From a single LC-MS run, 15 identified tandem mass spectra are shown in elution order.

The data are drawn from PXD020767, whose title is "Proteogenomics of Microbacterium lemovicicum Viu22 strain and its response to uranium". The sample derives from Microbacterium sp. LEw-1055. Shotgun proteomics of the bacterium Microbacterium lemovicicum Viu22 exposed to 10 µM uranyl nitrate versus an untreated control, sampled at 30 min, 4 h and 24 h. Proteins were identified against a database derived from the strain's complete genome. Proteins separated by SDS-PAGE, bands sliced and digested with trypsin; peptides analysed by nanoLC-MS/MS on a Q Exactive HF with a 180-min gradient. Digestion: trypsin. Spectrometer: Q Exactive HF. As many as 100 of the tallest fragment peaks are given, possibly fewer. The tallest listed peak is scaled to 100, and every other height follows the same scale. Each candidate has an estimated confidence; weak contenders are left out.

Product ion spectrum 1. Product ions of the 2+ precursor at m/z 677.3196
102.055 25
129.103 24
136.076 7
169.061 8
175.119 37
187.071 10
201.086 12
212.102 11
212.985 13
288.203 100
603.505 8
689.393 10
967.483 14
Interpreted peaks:
288.203  y2
175.119  y1
102.055  a1
967.483  y8
201.086  AE internal
689.393  y6
187.071  b2
169.061  b2-H2O
136.076  imm Y
Matches:
* EGAEYDSAKDIR 90%
Precursor error: +2.8 ppm
Matched intensity: 80%
Bond coverage: 5 of 11
Precursor neutral mass: 1352.625 Da

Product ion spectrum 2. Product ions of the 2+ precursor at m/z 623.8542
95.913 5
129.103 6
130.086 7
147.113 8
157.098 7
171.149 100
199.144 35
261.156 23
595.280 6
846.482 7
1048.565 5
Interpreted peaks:
171.149  a2
199.144  b2
261.156  y2
147.113  y1
130.086  y1-NH3
129.103  y1-H2O
1048.565  y10
Matches:
* VVTTNSATLVNK 90%
Precursor error: +0.8 ppm
Matched intensity: 88%
Bond coverage: 3 of 11
Precursor neutral mass: 1245.694 Da

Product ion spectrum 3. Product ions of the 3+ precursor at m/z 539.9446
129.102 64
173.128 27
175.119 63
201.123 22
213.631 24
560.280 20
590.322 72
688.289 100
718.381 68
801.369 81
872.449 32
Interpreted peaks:
688.289  b6
801.369  b7
590.322  y5
718.381  y6
175.119  y1
173.128  SL-CO internal
201.123  SL internal
Matches:
* AEDRTDLVQSQSLR 90%
Precursor error: +0.1 ppm
Matched intensity: 75%
Bond coverage: 5 of 13
Precursor neutral mass: 1616.812 Da

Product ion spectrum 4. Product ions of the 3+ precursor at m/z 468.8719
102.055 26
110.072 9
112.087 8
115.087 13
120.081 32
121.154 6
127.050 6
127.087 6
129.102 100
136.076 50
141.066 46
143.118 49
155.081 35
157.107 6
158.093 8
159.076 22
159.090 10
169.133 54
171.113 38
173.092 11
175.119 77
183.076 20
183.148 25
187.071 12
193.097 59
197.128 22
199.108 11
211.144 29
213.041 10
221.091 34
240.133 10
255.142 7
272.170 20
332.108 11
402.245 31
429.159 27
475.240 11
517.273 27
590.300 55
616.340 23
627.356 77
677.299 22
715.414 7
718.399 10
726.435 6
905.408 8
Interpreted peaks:
175.119  y1
136.076  imm Y
677.299  y5
159.076  a2
187.071  b2
475.240  y3
110.072  imm H
905.408  y7
158.093  y1-NH3
112.087  imm R-NH3
157.107  y1-H2O
Matches:
* ADPTDDISDYHR 90%
Precursor error: -1.0 ppm
Matched intensity: 20%
Bond coverage: 5 of 11
Precursor neutral mass: 1403.594 Da

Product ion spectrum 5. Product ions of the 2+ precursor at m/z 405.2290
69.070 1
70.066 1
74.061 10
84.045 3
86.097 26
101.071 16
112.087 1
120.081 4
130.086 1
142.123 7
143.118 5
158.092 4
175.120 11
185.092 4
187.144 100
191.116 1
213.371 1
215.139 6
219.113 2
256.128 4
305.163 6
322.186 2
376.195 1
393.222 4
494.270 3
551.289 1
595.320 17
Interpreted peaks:
187.144  a2
86.097  imm L/I
595.320  y5
175.120  y1
74.061  a1
305.163  y2-NH3
215.139  b2
120.081  imm F
158.092  y1-NH3
393.222  y3
494.270  y4
322.186  y2
219.113  AF internal
376.195  y3-NH3
191.116  AF-CO internal
112.087  imm R-NH3
Matches:
* TITTAFR 99%
Precursor error: -1.1 ppm
Matched intensity: 81%
Bond coverage: 5 of 6
Precursor neutral mass: 808.443 Da

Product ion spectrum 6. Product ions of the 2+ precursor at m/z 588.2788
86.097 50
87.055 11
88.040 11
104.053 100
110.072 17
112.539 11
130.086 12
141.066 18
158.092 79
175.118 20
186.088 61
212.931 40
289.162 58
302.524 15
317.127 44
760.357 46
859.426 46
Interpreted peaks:
104.053  imm M
158.092  a2
186.088  b2
289.162  y2
86.097  imm L/I
859.426  y7
760.357  y6
317.127  b3
175.118  y1
87.055  a1
88.040  imm D
Matches:
* NAMVNELDNR 99%
Precursor error: +2.5 ppm
Matched intensity: 82%
Bond coverage: 5 of 9
Precursor neutral mass: 1174.543 Da

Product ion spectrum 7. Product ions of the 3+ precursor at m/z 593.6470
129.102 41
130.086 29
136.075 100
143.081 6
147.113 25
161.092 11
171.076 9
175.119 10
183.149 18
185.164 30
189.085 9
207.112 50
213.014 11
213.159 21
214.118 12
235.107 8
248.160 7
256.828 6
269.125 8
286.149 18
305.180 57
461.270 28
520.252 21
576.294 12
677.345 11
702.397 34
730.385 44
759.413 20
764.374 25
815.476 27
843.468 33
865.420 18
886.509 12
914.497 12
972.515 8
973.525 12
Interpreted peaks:
136.075  imm Y
305.180  y3
207.112  a2
730.385  b6
129.102  y1-H2O
843.468  b7
130.086  y1-NH3
461.270  y5
815.476  a7
147.113  y1
764.374  y8
520.252  b4
865.420  y9
286.149  ER internal
214.118  GVG internal
914.497  b8
576.294  y6
886.509  a8
677.345  y7
161.092  TS-CO internal
189.085  TS internal
171.076  TS-H2O internal
235.107  b2
248.160  y2
Matches:
* AYERPILATSTDGVGTK 99%
Precursor error: -1.0 ppm
Matched intensity: 77%
Bond coverage: 12 of 16
Precursor neutral mass: 1777.919 Da

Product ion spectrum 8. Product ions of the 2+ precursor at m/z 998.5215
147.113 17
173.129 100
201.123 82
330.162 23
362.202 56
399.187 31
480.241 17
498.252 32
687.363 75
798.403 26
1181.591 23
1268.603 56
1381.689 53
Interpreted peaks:
173.129  a2
201.123  b2
687.363  y6
362.202  y3
1268.603  y11
1381.689  y12
498.252  b5-H2O
399.187  b4-H2O
798.403  y7-NH3
330.162  b3
1181.591  y10
147.113  y1
Matches:
* TVESVVLSTQHQPDISQK 90%
Precursor error: +0.6 ppm
Matched intensity: 97%
Bond coverage: 8 of 17
Precursor neutral mass: 1995.028 Da

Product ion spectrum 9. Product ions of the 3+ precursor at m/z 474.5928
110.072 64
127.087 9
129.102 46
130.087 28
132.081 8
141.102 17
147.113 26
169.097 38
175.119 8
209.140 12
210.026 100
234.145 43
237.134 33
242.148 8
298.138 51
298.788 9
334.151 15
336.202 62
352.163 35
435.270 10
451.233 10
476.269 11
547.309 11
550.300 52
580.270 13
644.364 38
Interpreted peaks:
110.072  imm H
336.202  b3
550.300  b5
298.138  PAE internal
129.102  y1-H2O
234.145  y2
169.097  PA internal
644.364  y6
352.163  HVD internal
237.134  VH internal
130.087  y1-NH3
147.113  y1
141.102  PA-CO internal
209.140  VH-CO internal
476.269  y4
547.309  y5
451.233  VHVD internal
435.270  b4
Matches:
* VVHVDIDPAEISK 99%
Precursor error: +0.3 ppm
Matched intensity: 77%
Bond coverage: 8 of 12
Precursor neutral mass: 1420.757 Da

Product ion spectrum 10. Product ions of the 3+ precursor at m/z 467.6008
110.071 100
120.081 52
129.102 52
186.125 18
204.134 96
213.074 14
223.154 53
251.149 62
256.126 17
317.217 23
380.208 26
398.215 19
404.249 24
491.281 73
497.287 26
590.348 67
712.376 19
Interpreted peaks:
110.071  imm H
204.134  y2
491.281  y5
590.348  y6
251.149  b2
223.154  a2
120.081  imm F
129.102  y1-H2O
380.208  b3-H2O
497.287  b4
404.249  y4
317.217  y3
398.215  b3
712.376  b7
186.125  y2-H2O
Matches:
* HIFVTGGVVSSLGK 99%
Precursor error: -1.3 ppm
Matched intensity: 96%
Bond coverage: 9 of 13
Precursor neutral mass: 1399.781 Da

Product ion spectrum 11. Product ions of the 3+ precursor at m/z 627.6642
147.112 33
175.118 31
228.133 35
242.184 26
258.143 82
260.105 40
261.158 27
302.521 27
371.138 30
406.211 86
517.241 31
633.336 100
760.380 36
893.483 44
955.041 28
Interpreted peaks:
633.336  y5
406.211  y3
258.143  y2-NH3
893.483  y7
260.105  QM internal
760.380  b7
228.133  VQ internal
147.112  y1
517.241  y4-NH3
261.158  FL internal
242.184  b2
Matches:
* LKETSSNVEFLVQMQK 90%
Precursor error: -0.3 ppm
Matched intensity: 82%
Bond coverage: 6 of 15
Precursor neutral mass: 1879.971 Da

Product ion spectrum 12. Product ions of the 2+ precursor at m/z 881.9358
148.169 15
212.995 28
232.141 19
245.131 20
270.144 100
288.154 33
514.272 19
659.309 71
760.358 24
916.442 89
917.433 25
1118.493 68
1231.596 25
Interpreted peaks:
270.144  b3-H2O
916.442  y9
659.309  y6
1118.493  y11
288.154  b3
1231.596  y12
760.358  y7
245.131  LM internal
514.272  b5-H2O
232.141  y2
Matches:
* SSLMLLSDGVTPSNEGR 90%
Precursor error: +0.2 ppm
Matched intensity: 87%
Bond coverage: 7 of 16
Precursor neutral mass: 1761.857 Da

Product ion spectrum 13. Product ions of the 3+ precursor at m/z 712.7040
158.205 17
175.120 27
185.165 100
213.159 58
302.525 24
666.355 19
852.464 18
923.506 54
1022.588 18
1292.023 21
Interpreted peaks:
185.165  a2
213.159  b2
923.506  y9
175.120  y1
1022.588  y10
852.464  y8
Matches:
* LVVDVDGDETAVAAGDVVHVR 90%
Precursor error: +2.0 ppm
Matched intensity: 77%
Bond coverage: 5 of 20
Precursor neutral mass: 2135.090 Da

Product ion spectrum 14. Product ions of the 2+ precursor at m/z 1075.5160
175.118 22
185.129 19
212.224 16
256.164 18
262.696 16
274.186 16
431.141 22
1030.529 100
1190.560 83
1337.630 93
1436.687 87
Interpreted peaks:
1030.529  y9
1337.630  y11
1436.687  y12
1190.560  y10
431.141  AEDD internal
175.118  y1
185.129  b2
256.164  b3
274.186  y2
Matches:
* LAAEDDVVFC(cam)PEC(cam)GSILVR 90%
Precursor error: -0.4 ppm
Matched intensity: 94%
Bond coverage: 8 of 18
Precursor neutral mass: 2149.017 Da

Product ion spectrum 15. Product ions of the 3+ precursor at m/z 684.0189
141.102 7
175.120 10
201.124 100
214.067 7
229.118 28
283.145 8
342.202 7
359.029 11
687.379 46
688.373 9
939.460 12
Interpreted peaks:
201.124  a2
687.379  y6
229.118  b2
939.460  y8
175.120  y1
342.202  b3
Matches:
* DILAYFFQIHDPSTLNR 90%
Precursor error: +1.4 ppm
Matched intensity: 83%
Bond coverage: 5 of 16
Precursor neutral mass: 2049.035 Da